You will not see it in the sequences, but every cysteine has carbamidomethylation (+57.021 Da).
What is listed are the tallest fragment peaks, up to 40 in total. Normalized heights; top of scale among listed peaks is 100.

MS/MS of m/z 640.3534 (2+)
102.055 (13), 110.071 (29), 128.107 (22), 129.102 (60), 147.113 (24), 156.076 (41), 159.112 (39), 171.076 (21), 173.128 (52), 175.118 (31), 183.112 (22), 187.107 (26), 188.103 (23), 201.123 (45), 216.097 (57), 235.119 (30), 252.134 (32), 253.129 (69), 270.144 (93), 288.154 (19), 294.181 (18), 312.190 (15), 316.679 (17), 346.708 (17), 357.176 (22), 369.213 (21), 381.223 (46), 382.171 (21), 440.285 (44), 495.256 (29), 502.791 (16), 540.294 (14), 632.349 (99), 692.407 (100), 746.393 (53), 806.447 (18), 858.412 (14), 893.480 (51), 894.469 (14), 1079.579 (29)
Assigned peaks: {"110.071": "immonium H", "156.076": "y1+", "159.112": "internal-SV-CO", "173.128": "a2+", "183.112": "b2-H2O+", "187.107": "internal-SV", "201.123": "b2+", "235.119": "y2-H2O+", "253.129": "y2+", "270.144": "b3-H2O+", "288.154": "b3+", "294.181": "internal-PTI-H2O", "312.190": "internal-PTI", "346.708": "y6++", "369.213": "b4-H2O+", "381.223": "y3+", "440.285": "internal-PTIK", "540.294": "y10++", "692.407": "y6+", "806.447": "y7+", "893.480": "y8+", "1079.579": "y10+"}
Matches:
- VTSVSNPTIKPH (confidence 99%)
Molecular formula: C56H94N16O18 | Precursor error: -0.7 ppm | Explained intensity: 60% | Protein: Rho guanine nucleotide exchange factor 7 (Arhgef7, Q9ES28) | Position in protein: 558-569 | Taxon: Mus musculus | Neutral mass: 1278.692 Da | Order not fixed by the main ion series: V1-T2, P7-I9

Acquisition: Sample: Mus musculus. Proteolysis was carried out with trypsin. The peptides were measured on Q Exactive Plus.